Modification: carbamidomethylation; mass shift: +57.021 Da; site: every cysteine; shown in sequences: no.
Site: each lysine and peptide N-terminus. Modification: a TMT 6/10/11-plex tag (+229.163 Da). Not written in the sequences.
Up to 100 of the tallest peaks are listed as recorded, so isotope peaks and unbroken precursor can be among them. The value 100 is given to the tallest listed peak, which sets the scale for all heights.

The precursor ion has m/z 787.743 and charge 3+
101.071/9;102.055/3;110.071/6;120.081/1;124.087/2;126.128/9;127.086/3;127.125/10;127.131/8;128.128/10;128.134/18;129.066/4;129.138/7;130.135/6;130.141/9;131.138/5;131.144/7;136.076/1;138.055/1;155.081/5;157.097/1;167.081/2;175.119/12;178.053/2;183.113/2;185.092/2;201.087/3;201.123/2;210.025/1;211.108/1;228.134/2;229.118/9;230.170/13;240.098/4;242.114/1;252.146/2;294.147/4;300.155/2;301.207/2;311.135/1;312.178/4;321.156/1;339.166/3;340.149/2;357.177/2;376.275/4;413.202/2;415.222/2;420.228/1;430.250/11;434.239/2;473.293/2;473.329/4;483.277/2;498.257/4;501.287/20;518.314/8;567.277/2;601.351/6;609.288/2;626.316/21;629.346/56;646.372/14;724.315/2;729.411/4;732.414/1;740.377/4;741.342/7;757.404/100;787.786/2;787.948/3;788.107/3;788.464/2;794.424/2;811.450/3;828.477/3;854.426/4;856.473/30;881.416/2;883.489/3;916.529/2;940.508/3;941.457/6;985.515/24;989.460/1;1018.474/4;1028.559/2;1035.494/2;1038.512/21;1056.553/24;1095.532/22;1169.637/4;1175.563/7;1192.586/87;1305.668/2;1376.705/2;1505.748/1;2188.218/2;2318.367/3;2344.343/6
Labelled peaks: 101.071: Imm-Q | 102.055: Imm-E | 110.071: Imm-H | 126.128: tag reporter | 127.086: int. PG-CO | 127.125: tag reporter | 127.131: tag reporter | 128.128: tag reporter | 128.134: tag reporter | 129.138: tag reporter | 130.135: tag reporter | 130.141: tag reporter | 131.138: tag reporter | 131.144: tag reporter | 155.081: int. PG | 157.097: int. PS-CO | 167.081: int. PS-H2O | 175.119: y1 | 183.113: int. SL-H2O | 185.092: int. PS | 201.087: int. EA | 201.123: int. SL | 211.108: int. VE-H2O | 228.134: int. QV | 229.118: int. VE | 230.170: cleaved tag | 242.114: int. GPS | 300.155: int. VEA | 301.207: b1 | 312.178: y2 | 339.166: int. PGPS | 357.177: int. QVE | 413.202: int. PSLD | 430.250: b2 | 473.293: a3 | 483.277: b3-H2O | 498.257: y3 | 501.287: b3 | 567.277: int. PGPSLD | 601.351: a4 | 609.288: y4-NH3 | 626.316: y4 | 629.346: b4 | 724.315: y5-NH3 | 729.411: a5 | 740.377: b5-NH3 | 741.342: y5 | 757.404: b5 | 828.477: a6 | 854.426: y6 | 856.473: b6 | 941.457: y7 | 985.515: b7 | 1028.559: a8 | 1038.512: y8 | 1056.553: b8 | 1095.532: y9 | 1169.637: b9 | 1175.563: y10-NH3 | 1192.586: y10 | 1305.668: y11 | 1376.705: y12 | 1505.748: y13
Peptide call: AEAQQVEALPGPSLDQWHR
Chance of being right: 99%
PTMs: only the fixed ones; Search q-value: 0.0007; Protein: ADP-ribosylation factor-like protein 6-interacting protein 4 (ARL6IP4, Q66PJ3); Position in protein: 129-147; Species: Homo sapiens; Measured neutral mass: 2360.207 Da; Residues whose order the peaks leave open: none

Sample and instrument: The sample material stems from Homo sapiens. Digestion enzyme: trypsin. Analysis was carried out on Q Exactive HF-X. Peaks come from MaxQuant's processed lists, in which most multiply charged fragments are given as 1+.